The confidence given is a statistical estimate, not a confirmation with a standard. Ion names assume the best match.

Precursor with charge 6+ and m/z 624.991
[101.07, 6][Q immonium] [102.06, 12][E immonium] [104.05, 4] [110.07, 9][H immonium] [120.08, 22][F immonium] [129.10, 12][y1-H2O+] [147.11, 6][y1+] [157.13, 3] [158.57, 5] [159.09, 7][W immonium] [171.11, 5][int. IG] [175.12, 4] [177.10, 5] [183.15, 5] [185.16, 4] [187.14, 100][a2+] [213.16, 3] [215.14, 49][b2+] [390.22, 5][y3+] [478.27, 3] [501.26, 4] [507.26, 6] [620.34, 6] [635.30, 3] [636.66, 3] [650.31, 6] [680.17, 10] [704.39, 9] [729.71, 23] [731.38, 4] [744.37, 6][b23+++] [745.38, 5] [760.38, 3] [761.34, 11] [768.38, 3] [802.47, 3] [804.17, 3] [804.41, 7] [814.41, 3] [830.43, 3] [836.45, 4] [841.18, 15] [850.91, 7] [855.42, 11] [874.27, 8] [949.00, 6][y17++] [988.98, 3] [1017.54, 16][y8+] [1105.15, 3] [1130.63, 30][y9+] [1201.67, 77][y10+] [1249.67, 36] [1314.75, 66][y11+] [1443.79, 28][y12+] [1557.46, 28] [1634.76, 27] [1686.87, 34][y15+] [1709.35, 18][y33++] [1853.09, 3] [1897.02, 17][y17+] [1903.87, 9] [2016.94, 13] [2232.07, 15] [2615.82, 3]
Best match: TIIGFGSPNKAGTHDSHGAPLGDAEIALTREQLGWK (prob. 0.90)
Chemical formula: C165H258N48O52 | Calculated mass: 3743.9020 Da | Backbone bonds with an ion: 12 of 35 | Species: Escherichia coli | Neutral mass: 3743.902 Da | Residues the ladder does not order: T1-I2, G4-A19, P20-L21, G22-D23, T29-L33, G34-W35

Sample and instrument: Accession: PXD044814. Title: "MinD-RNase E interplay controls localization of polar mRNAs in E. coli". The sample analysed here came from Escherichia coli. Sample conditions: strain: chi1488 (minicell-producing); material: minicells (cell poles); extract: anti-GFP pull-down of MS2-GFP-bound RNA, on-bead tryptic digest. Peptides were produced with trypsin as the protease. Data were collected on Q Exactive Plus. Processing: isotope clusters collapsed and converted to charge 1; other peaks left as measured.